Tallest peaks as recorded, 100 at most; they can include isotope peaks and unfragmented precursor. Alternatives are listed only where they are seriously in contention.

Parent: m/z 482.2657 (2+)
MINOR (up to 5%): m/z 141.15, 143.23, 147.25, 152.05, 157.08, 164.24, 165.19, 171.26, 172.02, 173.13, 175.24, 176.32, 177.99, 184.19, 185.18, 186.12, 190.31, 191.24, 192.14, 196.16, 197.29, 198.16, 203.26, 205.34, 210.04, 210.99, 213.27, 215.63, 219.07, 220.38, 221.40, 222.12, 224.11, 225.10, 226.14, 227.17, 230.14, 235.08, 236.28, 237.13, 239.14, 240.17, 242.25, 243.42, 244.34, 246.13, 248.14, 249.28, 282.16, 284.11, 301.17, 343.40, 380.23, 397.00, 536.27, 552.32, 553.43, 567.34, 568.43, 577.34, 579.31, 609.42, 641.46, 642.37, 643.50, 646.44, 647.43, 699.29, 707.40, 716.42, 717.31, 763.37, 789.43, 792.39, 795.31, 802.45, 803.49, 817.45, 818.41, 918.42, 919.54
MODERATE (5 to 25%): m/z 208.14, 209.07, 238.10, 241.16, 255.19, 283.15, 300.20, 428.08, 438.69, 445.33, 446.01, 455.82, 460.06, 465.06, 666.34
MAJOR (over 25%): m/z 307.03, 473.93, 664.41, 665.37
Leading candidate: [+57.0215]-NKPGVYTK
Assignment confidence: 0.60
Alternative assignments: NK[+57.0215]PGVYTK 0.15
Measured neutral mass: 962.517 Da
What each peak is (first sequence):
ion	m/z
b2-H2O	282.16
b2-NH3	283.15
b2	300.20
y6-H2O	646.44
y6-H2O isotope	647.43
y6	664.41
y6 isotope	665.37

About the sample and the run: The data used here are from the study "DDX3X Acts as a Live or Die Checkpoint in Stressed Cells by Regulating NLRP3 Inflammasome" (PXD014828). Sample source (organism): Mus musculus. Conditions of this sample: material: bone marrow-derived macrophages; extract: antibody immunoprecipitate, in-gel trypsin/LysC digest. Proteolysis: trypsin. Instrument = Q Exactive. Expect fragment mass errors of up to 0.5 m/z.